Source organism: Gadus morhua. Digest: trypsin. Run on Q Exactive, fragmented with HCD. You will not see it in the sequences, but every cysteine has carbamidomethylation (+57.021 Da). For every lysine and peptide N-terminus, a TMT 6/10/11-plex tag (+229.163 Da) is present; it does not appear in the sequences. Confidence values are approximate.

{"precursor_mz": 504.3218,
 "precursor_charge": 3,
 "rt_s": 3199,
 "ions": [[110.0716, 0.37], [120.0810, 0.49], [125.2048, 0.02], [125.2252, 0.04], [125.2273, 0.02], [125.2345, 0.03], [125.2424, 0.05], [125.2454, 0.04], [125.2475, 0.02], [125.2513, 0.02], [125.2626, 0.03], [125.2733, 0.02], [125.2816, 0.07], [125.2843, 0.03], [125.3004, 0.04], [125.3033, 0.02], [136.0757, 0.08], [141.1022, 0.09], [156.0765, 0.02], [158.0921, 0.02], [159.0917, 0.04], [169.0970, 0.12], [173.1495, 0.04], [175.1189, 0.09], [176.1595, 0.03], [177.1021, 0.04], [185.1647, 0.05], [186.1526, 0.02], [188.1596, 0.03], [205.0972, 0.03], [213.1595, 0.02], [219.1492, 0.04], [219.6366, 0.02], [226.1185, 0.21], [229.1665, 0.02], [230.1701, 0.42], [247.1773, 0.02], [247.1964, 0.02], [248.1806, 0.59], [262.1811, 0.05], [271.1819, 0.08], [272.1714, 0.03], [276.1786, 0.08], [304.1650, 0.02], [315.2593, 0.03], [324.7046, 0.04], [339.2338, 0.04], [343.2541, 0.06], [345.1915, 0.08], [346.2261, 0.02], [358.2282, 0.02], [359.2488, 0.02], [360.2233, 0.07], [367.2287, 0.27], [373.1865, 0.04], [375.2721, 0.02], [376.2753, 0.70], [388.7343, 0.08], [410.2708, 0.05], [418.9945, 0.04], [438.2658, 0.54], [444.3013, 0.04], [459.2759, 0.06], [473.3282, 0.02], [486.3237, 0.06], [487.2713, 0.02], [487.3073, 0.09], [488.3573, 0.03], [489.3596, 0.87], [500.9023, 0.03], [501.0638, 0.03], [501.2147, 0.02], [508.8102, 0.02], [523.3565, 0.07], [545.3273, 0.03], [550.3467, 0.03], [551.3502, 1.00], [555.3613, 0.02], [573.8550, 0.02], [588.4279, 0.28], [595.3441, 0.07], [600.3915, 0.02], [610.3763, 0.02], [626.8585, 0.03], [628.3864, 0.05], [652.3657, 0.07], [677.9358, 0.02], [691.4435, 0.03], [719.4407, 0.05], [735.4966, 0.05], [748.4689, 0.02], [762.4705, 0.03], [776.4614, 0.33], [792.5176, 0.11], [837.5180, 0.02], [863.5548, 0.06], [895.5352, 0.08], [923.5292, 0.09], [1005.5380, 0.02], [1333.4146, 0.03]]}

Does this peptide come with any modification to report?
No, nothing to report.

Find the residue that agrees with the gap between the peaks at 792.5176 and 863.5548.
The match is alanine (A): gap 71.0372, residue mass 71.0371.

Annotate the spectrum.
H immonium at 110.0716; F immonium at 120.0810; internal-PA-CO at 141.1022; internal-PA at 169.0970; internal-GF-CO at 177.1021; internal-VL-CO at 185.1647; internal-GF at 205.0972; internal-VL at 213.1595; b2++ at 219.6366; internal-PAG at 226.1185; intact tag at 230.1701; b3++ at 276.1786; internal-GFV at 304.1650; b4++ at 324.7046; a1 at 339.2338; y1-NH3 at 359.2488; b5++ at 360.2233; b1 at 367.2287; internal-PAGF at 373.1865; y1 at 376.2753; b6++ at 388.7343; a2 at 410.2708; b2 at 438.2658; y2 at 489.3596; a3 at 523.3565; b3 at 551.3502; y3 at 588.4279; a5 at 691.4435; b5 at 719.4407; y4 at 735.4966; a6 at 748.4689; b6 at 776.4614; y5 at 792.5176; y6 at 863.5548; a7 at 895.5352; b7 at 923.5292

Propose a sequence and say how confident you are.
HALPAGFVLK (prob. 99%)

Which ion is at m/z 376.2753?
The peak at m/z 376.2753 is assigned to y1, which represents the last residue (K), charge 1+.

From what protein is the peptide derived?
Zinc finger CCCH domain-containing protein 15 (ZC3H15, A0A8C5F406), residues 205 to 214.

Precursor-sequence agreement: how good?
Theoretical m/z = 504.3218, thus error = -0.1 ppm.

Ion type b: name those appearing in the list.
b1, b2, b3, b4, b5, b6 and b7.